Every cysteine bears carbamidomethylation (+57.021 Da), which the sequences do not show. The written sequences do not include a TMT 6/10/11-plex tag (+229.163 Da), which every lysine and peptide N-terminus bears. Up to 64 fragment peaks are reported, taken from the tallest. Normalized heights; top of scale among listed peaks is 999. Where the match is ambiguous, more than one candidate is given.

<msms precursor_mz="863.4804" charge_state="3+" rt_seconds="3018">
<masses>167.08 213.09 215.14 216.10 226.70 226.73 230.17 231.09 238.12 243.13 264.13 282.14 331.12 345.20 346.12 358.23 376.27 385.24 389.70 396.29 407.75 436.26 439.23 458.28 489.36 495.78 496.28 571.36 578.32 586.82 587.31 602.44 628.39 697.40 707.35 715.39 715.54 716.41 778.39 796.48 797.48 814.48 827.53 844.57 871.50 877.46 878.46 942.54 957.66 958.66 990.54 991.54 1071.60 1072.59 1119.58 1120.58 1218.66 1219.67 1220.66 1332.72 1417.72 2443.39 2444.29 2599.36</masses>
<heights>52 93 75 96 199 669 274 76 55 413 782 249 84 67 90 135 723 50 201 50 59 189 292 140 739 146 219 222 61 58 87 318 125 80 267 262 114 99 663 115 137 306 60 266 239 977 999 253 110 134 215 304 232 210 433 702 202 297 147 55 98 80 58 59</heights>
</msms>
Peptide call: DILGSVGAETEDSQIELLLK
Posterior probability: 99%
Formula: C108[13C]8H196N24[15N]2O39; Mass error: -6.5 ppm; Bond coverage: 15 of 19; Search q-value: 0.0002
What each peak is:
230.17: cleaved tag
331.12: internal-DSQ
345.20: b1
346.12: internal-TED
376.27: y1
458.28: b2
489.36: y2
571.36: b3
602.44: y3
628.39: b4
697.40: b5-H2O
715.39: b5
715.54: y4
796.48: b6-H2O
814.48: b6
827.53: y5-NH3
844.57: y5
871.50: b7
942.54: b8
957.66: y6
1071.60: b9
1072.59: b9 iso1

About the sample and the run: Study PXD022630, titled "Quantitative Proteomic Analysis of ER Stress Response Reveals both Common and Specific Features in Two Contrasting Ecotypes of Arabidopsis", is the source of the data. The sample was obtained from Arabidopsis thaliana. Conditions of this sample: material: whole seedlings. The protease used was trypsin. The peptide ions were fragmented by HCD; the mass spectrometer was Q Exactive.